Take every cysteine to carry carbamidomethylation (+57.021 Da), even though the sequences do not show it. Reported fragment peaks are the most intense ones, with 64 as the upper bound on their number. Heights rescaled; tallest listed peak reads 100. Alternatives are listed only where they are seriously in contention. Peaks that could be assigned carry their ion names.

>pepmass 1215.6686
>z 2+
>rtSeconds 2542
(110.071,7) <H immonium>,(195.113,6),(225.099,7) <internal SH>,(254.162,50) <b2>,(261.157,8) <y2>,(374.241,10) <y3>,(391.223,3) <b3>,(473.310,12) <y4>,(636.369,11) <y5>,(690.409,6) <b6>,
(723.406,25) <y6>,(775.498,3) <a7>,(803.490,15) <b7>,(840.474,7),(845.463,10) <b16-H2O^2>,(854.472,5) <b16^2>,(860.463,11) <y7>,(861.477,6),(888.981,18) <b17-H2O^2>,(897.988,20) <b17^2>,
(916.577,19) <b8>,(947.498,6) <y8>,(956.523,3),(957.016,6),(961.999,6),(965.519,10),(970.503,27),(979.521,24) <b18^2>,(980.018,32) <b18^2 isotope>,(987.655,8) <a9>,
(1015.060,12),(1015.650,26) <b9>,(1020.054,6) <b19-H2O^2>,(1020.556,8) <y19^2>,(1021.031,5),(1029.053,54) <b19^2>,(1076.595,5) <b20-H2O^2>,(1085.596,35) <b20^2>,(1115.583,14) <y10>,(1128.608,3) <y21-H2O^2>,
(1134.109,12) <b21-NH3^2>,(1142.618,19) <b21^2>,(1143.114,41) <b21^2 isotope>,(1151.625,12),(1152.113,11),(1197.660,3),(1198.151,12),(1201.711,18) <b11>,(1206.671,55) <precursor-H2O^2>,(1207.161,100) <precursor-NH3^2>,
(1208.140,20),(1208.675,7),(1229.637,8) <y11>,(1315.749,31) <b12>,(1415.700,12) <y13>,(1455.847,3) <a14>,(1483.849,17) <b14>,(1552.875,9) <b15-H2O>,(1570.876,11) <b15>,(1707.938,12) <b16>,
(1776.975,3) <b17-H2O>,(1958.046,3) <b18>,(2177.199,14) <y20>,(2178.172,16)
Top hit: RPHLSVILVGENPASHSYVLNK [very high]
Formula: C109H176N32O31 | Share of listed intensity explained: 83% | Backbone bonds with an ion: 16 of 21 | Protein's organism: Homo sapiens | Precursor neutral mass: 2429.323 Da

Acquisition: The sample is from Homo sapiens. The digest was prepared with trypsin. Peptides were fragmented with HCD.